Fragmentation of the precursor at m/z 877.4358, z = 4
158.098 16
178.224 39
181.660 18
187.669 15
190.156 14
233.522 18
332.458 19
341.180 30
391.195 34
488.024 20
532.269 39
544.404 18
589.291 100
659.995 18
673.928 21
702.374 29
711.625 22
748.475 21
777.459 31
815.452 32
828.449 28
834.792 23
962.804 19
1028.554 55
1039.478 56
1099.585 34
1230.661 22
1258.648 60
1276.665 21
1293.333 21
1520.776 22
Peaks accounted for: 532.269 is y6 | 589.291 is y7 +G | 702.374 is y8 +L | 815.452 is y9 +L | 1258.648 is y26++ | 1039.478 is b19++ | 341.180 is internal VPSG
First choice: GANKHYGDFAALDNIDFEVPSGSLTALLGPSGSGK selected as M+1
Probability correct: 0.60
Could also be: anything else (0.40)

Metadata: Organism: Mycolicibacterium smegmatis. Sample conditions: material: cells; genotype: CarD-FLAG; treatment: anhydrotetracycline induction; dose: 1 ng/mL anhydrotetracycline; time: stationary phase (24 h); medium: Middlebrook 7H9 with 0.2% glycerol and 0.05% Tween 80; extract: anti-FLAG immunoprecipitation eluate. The proteins were cleaved with trypsin. The instrument in this experiment was Orbitrap Fusion Lumos; ions were fragmented by HCD.